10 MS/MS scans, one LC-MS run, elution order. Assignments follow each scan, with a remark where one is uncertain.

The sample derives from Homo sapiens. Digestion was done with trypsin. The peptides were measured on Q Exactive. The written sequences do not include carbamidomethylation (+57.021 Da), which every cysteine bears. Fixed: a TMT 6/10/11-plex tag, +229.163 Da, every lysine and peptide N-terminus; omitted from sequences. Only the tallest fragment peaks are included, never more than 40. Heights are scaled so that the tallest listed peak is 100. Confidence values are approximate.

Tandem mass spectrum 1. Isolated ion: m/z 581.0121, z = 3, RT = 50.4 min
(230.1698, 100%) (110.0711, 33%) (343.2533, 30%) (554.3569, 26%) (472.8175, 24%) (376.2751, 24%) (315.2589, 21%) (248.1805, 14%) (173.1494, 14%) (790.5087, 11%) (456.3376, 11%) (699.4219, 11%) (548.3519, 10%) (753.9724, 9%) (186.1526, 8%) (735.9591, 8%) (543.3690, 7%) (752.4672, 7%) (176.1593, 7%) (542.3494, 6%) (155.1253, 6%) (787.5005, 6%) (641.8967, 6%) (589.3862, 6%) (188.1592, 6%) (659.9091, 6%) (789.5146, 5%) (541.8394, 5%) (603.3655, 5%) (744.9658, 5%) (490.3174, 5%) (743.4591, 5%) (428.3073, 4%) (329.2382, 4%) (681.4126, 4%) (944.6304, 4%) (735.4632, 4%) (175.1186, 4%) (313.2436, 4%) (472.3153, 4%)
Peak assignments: 230.1698 is whole tag, 315.2589 is a1, 343.2533 is b1, 376.2751 is y1, 456.3376 is b2, 472.8175 is y4^2, 543.3690 is b3, 548.3519 is prec-H3PO4^3, 699.4219 is b5-H3PO4, 944.6304 is y4
Proposed peptide: IISSS[Phospho]PNKK
Probability correct: 85%
Alternatives: IISS[Phospho]SPNKK, 15%
The fragments leave the site open.

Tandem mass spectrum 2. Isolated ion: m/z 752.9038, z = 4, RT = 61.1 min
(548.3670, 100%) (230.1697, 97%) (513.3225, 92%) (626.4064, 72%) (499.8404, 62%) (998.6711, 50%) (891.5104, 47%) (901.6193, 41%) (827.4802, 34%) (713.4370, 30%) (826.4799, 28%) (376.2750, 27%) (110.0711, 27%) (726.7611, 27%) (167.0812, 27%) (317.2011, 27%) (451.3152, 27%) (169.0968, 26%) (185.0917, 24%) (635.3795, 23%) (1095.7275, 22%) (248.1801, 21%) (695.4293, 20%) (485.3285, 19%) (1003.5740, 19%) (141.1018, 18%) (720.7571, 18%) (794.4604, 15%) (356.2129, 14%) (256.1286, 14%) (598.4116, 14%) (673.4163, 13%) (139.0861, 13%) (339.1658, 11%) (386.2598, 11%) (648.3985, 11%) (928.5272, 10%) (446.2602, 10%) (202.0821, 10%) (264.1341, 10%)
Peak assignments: 141.1018 is PA-CO internal, 169.0968 is PA internal, 202.0821 is SN internal, 230.1697 is whole tag, 256.1286 is PAS internal, 317.2011 is b1, 376.2750 is y1, 386.2598 is a2, 451.3152 is y4^2, 485.3285 is a3, 499.8404 is y5^2, 513.3225 is b3, 548.3670 is y6^2, 598.4116 is a4, 626.4064 is b4, 648.3985 is y8-H3PO4^2, 695.4293 is b5-H2O, 713.4370 is b5, 826.4799 is y12-H3PO4^2, 827.4802 is b6, 901.6193 is y4, 928.5272 is b7, 998.6711 is y5, 1095.7275 is y6
Proposed peptide: SPVLSNTTTEPASTMS[Phospho]PPPAKK
Probability correct: 95%

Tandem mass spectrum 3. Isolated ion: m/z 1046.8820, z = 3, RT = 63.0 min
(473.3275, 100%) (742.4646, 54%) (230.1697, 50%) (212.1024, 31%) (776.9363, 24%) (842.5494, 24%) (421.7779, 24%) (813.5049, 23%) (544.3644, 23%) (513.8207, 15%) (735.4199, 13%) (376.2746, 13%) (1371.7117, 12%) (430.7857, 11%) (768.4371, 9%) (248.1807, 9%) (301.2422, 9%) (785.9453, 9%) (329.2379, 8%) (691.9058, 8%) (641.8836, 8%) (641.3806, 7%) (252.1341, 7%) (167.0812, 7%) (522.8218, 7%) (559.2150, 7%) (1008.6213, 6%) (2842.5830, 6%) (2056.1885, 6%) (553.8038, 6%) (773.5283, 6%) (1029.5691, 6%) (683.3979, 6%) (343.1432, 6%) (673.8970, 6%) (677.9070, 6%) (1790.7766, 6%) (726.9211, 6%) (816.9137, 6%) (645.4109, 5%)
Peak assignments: 212.1024 is PN internal, 230.1697 is whole tag, 301.2422 is a1, 329.2379 is b1, 343.1432 is PNM internal, 376.2746 is y1, 421.7779 is b4-H3PO4^2, 473.3275 is y2, 513.8207 is b6-H3PO4^2, 544.3644 is y3, 553.8038 is b6-H2O^2, 559.2150 is PNMTD internal, 641.3806 is b9-H3PO4^2, 641.8836 is b9-H3PO4^2 isotope, 645.4109 is y4, 691.9058 is b10-H3PO4^2, 735.4199 is b11-H3PO4^2, 742.4646 is y5, 773.5283 is b3, 785.9453 is b12-H3PO4^2, 813.5049 is y6, 842.5494 is b4-H3PO4, 1029.5691 is y8, 1371.7117 is y11
Proposed peptide: VSKS[Phospho]PSPASTSTVPNMTDAPTAPK
Probability correct: 85%
Alternatives: VSKSPS[Phospho]PASTSTVPNMTDAPTAPK, 10%
The fragments leave the site open.

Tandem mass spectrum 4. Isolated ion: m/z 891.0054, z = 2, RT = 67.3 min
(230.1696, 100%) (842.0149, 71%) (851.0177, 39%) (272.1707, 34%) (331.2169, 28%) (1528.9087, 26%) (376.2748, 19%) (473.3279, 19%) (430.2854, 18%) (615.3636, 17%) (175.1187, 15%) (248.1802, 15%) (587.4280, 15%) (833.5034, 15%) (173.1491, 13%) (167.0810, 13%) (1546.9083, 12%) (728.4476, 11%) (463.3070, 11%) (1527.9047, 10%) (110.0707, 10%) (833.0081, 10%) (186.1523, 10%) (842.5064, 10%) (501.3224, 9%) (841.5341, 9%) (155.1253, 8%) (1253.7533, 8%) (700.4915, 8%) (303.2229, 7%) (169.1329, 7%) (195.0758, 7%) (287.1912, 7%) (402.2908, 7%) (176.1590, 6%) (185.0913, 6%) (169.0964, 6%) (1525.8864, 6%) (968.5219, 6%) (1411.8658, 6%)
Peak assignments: 175.1187 is y1, 230.1696 is whole tag, 272.1707 is y2, 303.2229 is a1, 331.2169 is b1, 402.2908 is a2, 430.2854 is b2, 473.3279 is a3, 501.3224 is b3, 615.3636 is b4, 728.4476 is b5, 841.5341 is b6, 842.0149 is prec-H3PO4^2, 842.5064 is y6-H3PO4, 1253.7533 is y10-H3PO4, 1411.8658 is b10-H3PO4
Proposed peptide: TVANLLSGKS[Phospho]PR
Probability correct: 85%
Alternatives: TVANLLS[Phospho]GKSPR, 10%
The fragments leave the site open.

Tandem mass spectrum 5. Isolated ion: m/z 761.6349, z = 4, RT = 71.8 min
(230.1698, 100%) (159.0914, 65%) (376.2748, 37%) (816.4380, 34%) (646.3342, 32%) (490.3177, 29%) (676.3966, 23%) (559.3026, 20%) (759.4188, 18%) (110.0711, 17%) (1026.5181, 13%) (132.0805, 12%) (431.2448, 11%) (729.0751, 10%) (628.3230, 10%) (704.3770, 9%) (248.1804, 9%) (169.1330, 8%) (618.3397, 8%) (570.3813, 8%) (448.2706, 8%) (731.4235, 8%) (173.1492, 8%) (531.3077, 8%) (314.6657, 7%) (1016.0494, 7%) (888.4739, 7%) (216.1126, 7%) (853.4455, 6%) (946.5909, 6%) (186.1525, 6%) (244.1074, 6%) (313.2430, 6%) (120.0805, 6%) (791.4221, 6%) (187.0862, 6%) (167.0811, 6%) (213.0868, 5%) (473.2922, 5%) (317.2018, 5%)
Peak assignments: 159.0914 is immonium W, 213.0868 is PD internal, 216.1126 is GW-CO internal, 230.1698 is whole tag, 244.1074 is GW internal, 317.2018 is b1, 376.2748 is y1, 431.2448 is b2, 473.2922 is y2-NH3, 490.3177 is y2, 531.3077 is a3, 559.3026 is b3, 618.3397 is a4, 628.3230 is b4-H2O, 646.3342 is b4, 676.3966 is y3, 731.4235 is a5, 759.4188 is b5, 791.4221 is y4, 816.4380 is b6, 853.4455 is b12^2, 888.4739 is y5
Proposed peptide: SNQSLGWGDSSKPVSS[Phospho]PDWNK
Probability correct: 70%
Alternatives: SNQSLGWGDSSKPVS[Phospho]SPDWNK, 25%
The fragments leave the site open.

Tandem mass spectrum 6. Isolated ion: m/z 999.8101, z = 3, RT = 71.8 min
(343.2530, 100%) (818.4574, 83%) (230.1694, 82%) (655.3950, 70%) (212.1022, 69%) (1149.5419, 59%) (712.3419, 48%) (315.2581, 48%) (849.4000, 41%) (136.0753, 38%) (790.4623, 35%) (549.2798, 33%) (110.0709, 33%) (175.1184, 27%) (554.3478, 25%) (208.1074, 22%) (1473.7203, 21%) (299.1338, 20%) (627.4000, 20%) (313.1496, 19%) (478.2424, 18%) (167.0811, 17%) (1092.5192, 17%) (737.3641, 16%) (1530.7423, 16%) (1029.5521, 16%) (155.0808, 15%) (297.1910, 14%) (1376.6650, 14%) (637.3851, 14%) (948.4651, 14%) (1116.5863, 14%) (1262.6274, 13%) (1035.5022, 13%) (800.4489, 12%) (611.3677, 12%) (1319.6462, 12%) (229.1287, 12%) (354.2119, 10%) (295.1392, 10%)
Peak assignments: 110.0709 is immonium H, 136.0753 is immonium Y, 155.0808 is PG internal, 175.1184 is y1, 212.1022 is PN internal, 229.1287 is y2-NH3, 230.1694 is whole tag, 295.1392 is PNT-H2O internal, 299.1338 is PNS internal, 313.1496 is PNT internal, 315.2581 is a1, 343.2530 is b1, 478.2424 is y4, 549.2798 is y5, 554.3478 is b3, 627.4000 is a4, 637.3851 is b4-H2O, 655.3950 is b4, 712.3419 is y6, 737.3641 is y15^2, 790.4623 is a5, 800.4489 is b5-H2O, 818.4574 is b5, 849.4000 is y7, 948.4651 is y8, 1029.5521 is b7, 1035.5022 is y9, 1092.5192 is y10, 1116.5863 is b8, 1149.5419 is y11, 1262.6274 is y12, 1319.6462 is y13, 1376.6650 is y14, 1473.7203 is y15, 1530.7423 is y16
Proposed peptide: LPNTYPNSSS[Phospho]PGPGGLGGSVHYATMAR
Probability correct: 80%
Alternatives: LPNTYPNSS[Phospho]SPGPGGLGGSVHYATMAR, 20%
The fragments leave the site open.

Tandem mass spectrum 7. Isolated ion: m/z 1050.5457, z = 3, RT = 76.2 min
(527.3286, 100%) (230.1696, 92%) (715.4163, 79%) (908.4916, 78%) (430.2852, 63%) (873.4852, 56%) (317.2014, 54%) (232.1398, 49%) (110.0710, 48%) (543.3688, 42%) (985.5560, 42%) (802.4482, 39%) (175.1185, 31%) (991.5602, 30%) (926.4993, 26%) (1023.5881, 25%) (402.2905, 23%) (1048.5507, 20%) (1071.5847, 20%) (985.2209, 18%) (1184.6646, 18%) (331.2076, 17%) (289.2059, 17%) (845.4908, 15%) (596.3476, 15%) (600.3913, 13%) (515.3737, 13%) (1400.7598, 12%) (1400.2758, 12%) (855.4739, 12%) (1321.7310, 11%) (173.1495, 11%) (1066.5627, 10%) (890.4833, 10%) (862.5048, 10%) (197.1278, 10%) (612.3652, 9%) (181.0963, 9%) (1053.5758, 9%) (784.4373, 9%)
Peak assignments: 110.0710 is immonium H, 175.1185 is y1, 197.1278 is PV internal, 230.1696 is whole tag, 232.1398 is y2, 289.2059 is a1, 317.2014 is b1, 331.2076 is y3, 402.2905 is a2, 430.2852 is b2, 515.3737 is a3, 527.3286 is y5, 543.3688 is b3, 596.3476 is y6-H3PO4, 600.3913 is b4, 715.4163 is b5, 784.4373 is b6-H2O, 802.4482 is b6, 845.4908 is a7, 855.4739 is b7-H2O, 873.4852 is b7, 908.4916 is y9-H3PO4, 1023.5881 is b16-H3PO4^2, 1053.5758 is b9-H2O, 1071.5847 is b9, 1184.6646 is b10, 1321.7310 is b11
Proposed peptide: SLLGDSAPTLHLNKGT[Phospho]PSQS[Phospho]PVVGR
Probability correct: 98%

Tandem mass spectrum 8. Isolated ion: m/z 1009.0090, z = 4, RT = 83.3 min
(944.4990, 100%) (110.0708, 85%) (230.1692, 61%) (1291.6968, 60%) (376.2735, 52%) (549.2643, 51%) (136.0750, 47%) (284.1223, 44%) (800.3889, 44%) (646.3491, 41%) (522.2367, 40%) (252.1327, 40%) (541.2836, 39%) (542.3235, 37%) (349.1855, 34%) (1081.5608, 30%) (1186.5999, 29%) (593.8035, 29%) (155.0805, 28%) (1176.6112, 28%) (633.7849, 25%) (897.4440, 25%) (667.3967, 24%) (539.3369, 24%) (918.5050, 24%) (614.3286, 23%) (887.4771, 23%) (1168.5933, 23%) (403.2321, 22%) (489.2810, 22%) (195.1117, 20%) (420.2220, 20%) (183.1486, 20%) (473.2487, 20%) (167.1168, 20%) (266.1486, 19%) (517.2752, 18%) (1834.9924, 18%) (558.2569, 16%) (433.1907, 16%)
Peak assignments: 110.0708 is immonium H, 136.0750 is immonium Y, 155.0805 is PG internal, 167.1168 is PP-CO internal, 195.1117 is PP internal, 230.1692 is whole tag, 252.1327 is PPG internal, 266.1486 is PPA internal, 284.1223 is PAD internal, 349.1855 is PPPG internal, 376.2735 is y1, 420.2220 is PGPPA internal, 473.2487 is b8-H3PO4^2, 517.2752 is PPGPPA internal, 522.2367 is b8^2, 539.3369 is y2, 541.2836 is y7^2, 542.3235 is b3-H2O, 549.2643 is PPAPAD internal, 646.3491 is y9^2, 667.3967 is y3, 887.4771 is y5, 944.4990 is y6, 1081.5608 is y7, 1291.6968 is y9, 1834.9924 is y14
Proposed peptide: RSSSSS[Phospho]AAASTPPPGPPAPADPLGYLPLHGGYQYK
Probability correct: 25%
Alternatives: RSSSS[Phospho]SAAASTPPPGPPAPADPLGYLPLHGGYQYK, 20%; RSS[Phospho]SSSAAASTPPPGPPAPADPLGYLPLHGGYQYK, 15%; RS[Phospho]SSSSAAASTPPPGPPAPADPLGYLPLHGGYQYK, 15%
The fragments leave the site open.

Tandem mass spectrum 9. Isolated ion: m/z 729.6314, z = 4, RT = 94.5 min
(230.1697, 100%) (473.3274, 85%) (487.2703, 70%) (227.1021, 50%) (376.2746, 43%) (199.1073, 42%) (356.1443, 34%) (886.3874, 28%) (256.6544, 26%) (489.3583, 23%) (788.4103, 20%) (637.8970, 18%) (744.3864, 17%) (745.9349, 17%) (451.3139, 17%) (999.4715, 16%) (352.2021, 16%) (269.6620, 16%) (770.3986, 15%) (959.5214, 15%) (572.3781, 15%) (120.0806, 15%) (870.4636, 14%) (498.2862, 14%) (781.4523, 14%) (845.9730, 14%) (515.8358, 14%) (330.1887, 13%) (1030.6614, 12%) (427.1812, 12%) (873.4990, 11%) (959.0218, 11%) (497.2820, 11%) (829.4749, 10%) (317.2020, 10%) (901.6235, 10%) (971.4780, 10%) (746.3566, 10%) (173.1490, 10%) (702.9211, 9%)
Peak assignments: 120.0806 is immonium F, 199.1073 is PE-CO internal, 227.1021 is PE internal, 230.1697 is whole tag, 317.2020 is b1, 356.1443 is PEE internal, 376.2746 is y1, 427.1812 is PEEA internal, 451.3139 is y4^2, 473.3274 is y2, 487.2703 is b3-H3PO4, 515.8358 is y5^2, 572.3781 is y6^2, 637.8970 is y7^2, 745.9349 is y9^2, 781.4523 is y10^2, 788.4103 is b6-H3PO4, 845.9730 is y11^2, 886.3874 is b6, 901.6235 is y4, 959.0218 is y13^2, 959.5214 is y13^2 isotope, 971.4780 is a7, 999.4715 is b7, 1030.6614 is y5
Proposed peptide: STS[Phospho]PFGIPEEASEMLEAKPK
Probability correct: 80%
Alternatives: ST[Phospho]SPFGIPEEASEMLEAKPK, 15%
The fragments leave the site open.

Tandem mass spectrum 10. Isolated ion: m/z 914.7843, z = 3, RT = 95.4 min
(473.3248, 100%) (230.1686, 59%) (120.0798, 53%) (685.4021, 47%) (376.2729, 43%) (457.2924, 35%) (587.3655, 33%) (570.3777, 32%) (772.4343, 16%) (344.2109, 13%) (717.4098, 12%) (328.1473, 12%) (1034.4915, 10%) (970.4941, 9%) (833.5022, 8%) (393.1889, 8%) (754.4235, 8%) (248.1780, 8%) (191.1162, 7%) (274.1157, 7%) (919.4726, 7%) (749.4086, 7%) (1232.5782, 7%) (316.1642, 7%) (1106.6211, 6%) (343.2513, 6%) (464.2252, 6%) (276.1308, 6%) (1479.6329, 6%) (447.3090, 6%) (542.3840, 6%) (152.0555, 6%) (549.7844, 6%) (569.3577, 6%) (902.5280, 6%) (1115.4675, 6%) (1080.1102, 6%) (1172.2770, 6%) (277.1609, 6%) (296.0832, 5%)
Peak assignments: 120.0798 is immonium F, 230.1686 is whole tag, 276.1308 is FAG internal, 344.2109 is b1, 376.2729 is y1, 457.2924 is b2, 473.3248 is y2, 542.3840 is a3, 569.3577 is y3-H2O, 570.3777 is b3, 587.3655 is y3, 685.4021 is b4, 754.4235 is b5-H2O, 772.4343 is b5, 833.5022 is y5, 902.5280 is y6-H3PO4, 919.4726 is b6, 970.4941 is b7-CH4SO, 1034.4915 is b7, 1106.6211 is y8-H3PO4
Proposed peptide: NLIDSM[Oxidation]DQSAFAGFS[Phospho]FVNPK
Probability correct: 95%